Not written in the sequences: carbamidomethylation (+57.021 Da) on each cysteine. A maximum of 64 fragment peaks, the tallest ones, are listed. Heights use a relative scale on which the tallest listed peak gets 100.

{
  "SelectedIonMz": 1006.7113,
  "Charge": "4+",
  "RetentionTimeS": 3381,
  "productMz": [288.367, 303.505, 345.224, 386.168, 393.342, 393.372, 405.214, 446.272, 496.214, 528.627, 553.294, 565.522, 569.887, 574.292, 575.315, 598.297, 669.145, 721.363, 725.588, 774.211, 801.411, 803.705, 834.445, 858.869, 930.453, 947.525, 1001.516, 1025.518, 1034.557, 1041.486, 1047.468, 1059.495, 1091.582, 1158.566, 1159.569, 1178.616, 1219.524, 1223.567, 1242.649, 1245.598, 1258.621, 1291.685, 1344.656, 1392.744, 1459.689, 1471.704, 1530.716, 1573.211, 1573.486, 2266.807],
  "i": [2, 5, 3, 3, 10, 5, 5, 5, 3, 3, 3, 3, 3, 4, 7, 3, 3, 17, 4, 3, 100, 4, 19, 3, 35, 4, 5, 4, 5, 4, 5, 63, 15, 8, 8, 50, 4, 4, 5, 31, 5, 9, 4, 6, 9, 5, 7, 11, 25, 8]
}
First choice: QLTVEKVEDESMVEQQDGDM(ox)SVADVSVEEPEESIAR (moderate) or QLTVEKVEDESM(ox)VEQQDGDMSVADVSVEEPEESIAR (very weak)
Too few site-determining ions to place the modification firmly.
Protein match: Putative p30 dbc protein (G4VSY1)
Location: 359-394
Neutral mass: 4022.816 Da
What each peak is (best match):
  386.168 int EQQ
  446.272 y4
  553.294 b5-H2O
  575.315 y5
  801.411 y7
  930.453 y8
  1025.518 b9-NH3
  1041.486 y9-H2O
  1059.495 y9
  1158.566 y10
  1159.569 y10 13C
  1245.598 y11
  1258.621 b11
  1344.656 y12
  1459.689 y13
  1471.704 b13-NH3
  1530.716 y14

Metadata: The sample was taken from Schistosoma mansoni. Proteolysis: trypsin.